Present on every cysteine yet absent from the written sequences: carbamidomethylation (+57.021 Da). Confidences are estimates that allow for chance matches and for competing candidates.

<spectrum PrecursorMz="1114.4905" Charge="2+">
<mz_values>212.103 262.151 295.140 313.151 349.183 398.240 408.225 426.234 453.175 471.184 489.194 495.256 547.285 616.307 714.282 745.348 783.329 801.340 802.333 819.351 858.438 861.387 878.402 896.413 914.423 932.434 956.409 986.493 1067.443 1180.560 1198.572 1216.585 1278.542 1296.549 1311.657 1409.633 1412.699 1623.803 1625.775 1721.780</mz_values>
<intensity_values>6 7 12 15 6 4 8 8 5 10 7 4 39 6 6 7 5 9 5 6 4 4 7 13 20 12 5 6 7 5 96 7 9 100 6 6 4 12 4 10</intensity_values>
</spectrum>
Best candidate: TSGSSSPNTIPDQIES(ph)PTSSR
Estimated probability: 0.99
Modified residues: phosphorylation on S16
Mass error: +1.0 ppm
Explained intensity: 86%
Observed mass: 2226.966 Da
Identified fragments: 1296.549 [y11]; 1198.572 [y11-H3PO4]; 547.285 [y5]; 914.423 [b10-H2O]; 313.151 [internal PNT]; 932.434 [b10]; 295.140 [internal PNT-H2O]; 1623.803 [y15-H3PO4]; 1721.780 [y15]; 1278.542 [y11-H2O]; 801.340 [b9-H2O]; 426.234 [internal PNTI]; 745.348 [y7-H3PO4]; 1067.443 [y9-NH3]; 262.151 [y2]; 489.194 [b6-H2O]; 714.282 [y6]; 1311.657 [y12-H3PO4]; 349.183 [y3]; 1409.633 [y12]; 212.103 [internal PN]; 986.493 [y9-H3PO4]; 616.307 [y6-H3PO4]; 819.351 [b9]; 956.409 [y8]; 802.333 [b9-H2O+i]; 861.387 [y15²⁺]; 1412.699 [y13-H3PO4]; 858.438 [y8-H3PO4]

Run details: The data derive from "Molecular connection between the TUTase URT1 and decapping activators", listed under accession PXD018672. The sample was taken from Arabidopsis thaliana.